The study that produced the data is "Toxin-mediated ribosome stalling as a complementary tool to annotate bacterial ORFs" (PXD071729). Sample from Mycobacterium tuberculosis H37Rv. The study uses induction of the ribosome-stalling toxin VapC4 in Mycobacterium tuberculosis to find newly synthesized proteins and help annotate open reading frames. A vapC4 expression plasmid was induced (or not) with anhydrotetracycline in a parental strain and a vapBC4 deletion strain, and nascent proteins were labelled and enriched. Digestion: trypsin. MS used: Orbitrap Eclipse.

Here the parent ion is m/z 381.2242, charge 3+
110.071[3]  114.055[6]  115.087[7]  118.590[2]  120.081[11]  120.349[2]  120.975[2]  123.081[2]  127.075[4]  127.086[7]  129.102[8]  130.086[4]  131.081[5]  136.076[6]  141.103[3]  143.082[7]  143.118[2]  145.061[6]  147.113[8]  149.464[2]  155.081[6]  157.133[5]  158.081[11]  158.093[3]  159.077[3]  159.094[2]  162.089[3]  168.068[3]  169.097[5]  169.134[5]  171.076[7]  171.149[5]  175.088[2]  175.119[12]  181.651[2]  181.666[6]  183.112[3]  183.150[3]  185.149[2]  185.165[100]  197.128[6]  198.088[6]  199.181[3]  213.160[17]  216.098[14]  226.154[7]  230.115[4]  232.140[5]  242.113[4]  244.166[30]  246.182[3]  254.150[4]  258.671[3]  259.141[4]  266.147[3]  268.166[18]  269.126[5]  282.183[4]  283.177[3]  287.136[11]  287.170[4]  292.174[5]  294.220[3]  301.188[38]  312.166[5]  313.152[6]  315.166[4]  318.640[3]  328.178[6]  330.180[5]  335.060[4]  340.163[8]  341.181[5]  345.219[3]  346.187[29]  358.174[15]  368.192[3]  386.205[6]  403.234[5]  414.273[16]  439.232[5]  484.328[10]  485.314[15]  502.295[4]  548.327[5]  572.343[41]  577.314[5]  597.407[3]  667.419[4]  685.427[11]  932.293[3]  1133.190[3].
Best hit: AASGAVLSALGPK (99%)
Elemental formula: C50H88N14O16; Cleavages seen: 11 of 12; Protein: Transketolase (tkt, P9WG25); Order not shown by the fragments: none
Explained peaks:
m/z 147.11: y1
m/z 244.17: y2
m/z 301.19: y3
m/z 414.27: y4
m/z 485.31: y5
m/z 572.34: y6
m/z 685.43: y7
m/z 143.08: b2
m/z 230.12: b3
m/z 287.14: b4
m/z 358.17: b5
m/z 129.10: y1-H2O
m/z 130.09: y1-NH3
m/z 226.15: y2-H2O
m/z 283.18: y3-H2O
m/z 667.42: y7-H2O
m/z 269.13: b4-H2O
m/z 340.16: b5-H2O
m/z 439.23: b6-H2O
m/z 115.09: a2
m/z 259.14: a4
m/z 330.18: a5
m/z 198.09: int ASG-H2O
m/z 216.10: int ASG
m/z 268.17: int LGP
m/z 315.17: int SGAV